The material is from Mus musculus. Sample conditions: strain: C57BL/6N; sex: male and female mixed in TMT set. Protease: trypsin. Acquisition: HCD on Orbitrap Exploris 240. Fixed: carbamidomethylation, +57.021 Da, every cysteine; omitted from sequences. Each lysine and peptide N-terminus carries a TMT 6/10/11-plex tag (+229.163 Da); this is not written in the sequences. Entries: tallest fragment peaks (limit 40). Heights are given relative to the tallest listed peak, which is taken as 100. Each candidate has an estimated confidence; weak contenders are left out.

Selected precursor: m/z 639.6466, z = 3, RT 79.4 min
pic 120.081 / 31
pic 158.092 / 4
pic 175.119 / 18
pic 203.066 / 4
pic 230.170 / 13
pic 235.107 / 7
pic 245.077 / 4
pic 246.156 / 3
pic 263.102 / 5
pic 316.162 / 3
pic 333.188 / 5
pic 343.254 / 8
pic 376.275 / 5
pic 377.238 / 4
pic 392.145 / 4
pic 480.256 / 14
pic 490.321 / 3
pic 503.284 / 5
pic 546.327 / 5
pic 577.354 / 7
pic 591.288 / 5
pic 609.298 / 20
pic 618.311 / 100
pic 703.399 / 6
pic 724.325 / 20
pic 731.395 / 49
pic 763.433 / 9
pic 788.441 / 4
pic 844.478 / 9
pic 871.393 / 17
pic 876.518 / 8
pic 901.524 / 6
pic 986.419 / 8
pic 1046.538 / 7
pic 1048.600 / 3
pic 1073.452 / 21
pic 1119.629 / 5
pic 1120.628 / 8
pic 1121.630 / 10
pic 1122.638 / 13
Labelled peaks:
175.119	y1 +R
246.156	y2 +A
333.188	y3 +S
480.256	y4 +F
609.298	y5 +E
724.325	y6 +D
871.393	y7 +F
986.419	y8 +D
1073.452	y9 +S
343.254	b1 +I
503.284	b2 +C
618.311	b3 +D
731.395	b4 +L
844.478	b5 +L
1046.538	b7 +SD
158.092	y1-17
316.162	y3-17
591.288	y5-18
703.399	a4
203.066	int(SD)
235.107	int(FS)
245.077	int(DE)
263.102	int(DF)
392.145	int(FDE)
120.081	imm(F)
230.170	intact tag
Shortlist:
* ICDLLSDFDEFSAR, confident, 99%
Modifications: only the fixed ones
Monoisotopic mass: 1915.9189 Da
Precursor error: -0.5 ppm
Bond coverage: 13 of 13
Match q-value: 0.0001
Source protein: Adenylosuccinate synthetase isozyme 1 (Adss1, P28650)
Species: Mus musculus
Measured neutral mass: 1915.918 Da
Order not fixed by the main ion series: none
Likely co-fragmented peptide: FLSWILNR (2+, m/z 639.38): b2 490.321, b3 577.354, b4 763.433, y6 788.441, b5 876.518, y7 901.524